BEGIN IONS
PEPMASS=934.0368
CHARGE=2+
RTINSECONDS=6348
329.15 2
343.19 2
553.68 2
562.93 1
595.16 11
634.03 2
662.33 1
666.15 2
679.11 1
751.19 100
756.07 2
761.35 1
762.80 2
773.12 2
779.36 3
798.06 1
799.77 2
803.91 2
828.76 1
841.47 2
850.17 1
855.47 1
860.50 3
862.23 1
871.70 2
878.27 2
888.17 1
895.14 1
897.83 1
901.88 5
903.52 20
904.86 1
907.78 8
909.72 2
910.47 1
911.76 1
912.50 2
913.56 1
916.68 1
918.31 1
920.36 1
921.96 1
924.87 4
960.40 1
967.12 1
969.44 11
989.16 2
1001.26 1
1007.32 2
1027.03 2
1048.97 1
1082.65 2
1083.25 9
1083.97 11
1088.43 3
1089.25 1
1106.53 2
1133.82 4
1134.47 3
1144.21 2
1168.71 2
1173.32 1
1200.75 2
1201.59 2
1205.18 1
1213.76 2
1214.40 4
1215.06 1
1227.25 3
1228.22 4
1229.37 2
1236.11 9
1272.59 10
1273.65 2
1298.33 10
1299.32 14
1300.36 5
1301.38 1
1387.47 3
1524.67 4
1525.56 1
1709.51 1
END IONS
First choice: [TMT6plex]-LHDAIVEVVTC[Carbamidomethyl]LLR
Estimated confidence: 90%
Modified residues: a TMT 6/10/11-plex tag on the N-terminus and carbamidomethylation on C11
Formula: C80[13C]4H144N21[15N]O23S
Calculated mass: 1866.0600 Da
Precursor mass error: -0.5 ppm
Matched intensity: 40%
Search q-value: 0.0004
Source protein: Dynamin-1-like protein (Dnm1l, Q8K1M6)
Taxon: Mus musculus
Precursor neutral mass: 1866.059 Da
Stretches of unproven order: A4-I5, V6-V8, V9-R14
What each peak is: 1272.59 = y11, 1387.47 = y12 +D, 1524.67 = y13 +H, 595.16 = b3 +[TMT6plex]-LHD, 779.36 = b5 +AI, 1106.53 = b8 +VEV, 751.19 = a5, 924.87 = precursor-H2O 2+, 1273.65 = y11 isotope, 1525.56 = y13 isotope

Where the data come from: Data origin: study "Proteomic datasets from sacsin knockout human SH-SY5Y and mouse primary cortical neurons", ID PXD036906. The specimen is from Mus musculus. Enzymatic digestion was performed using trypsin. Note that fragmentation was by CID. Expect fragment mass errors of up to 0.5 m/z.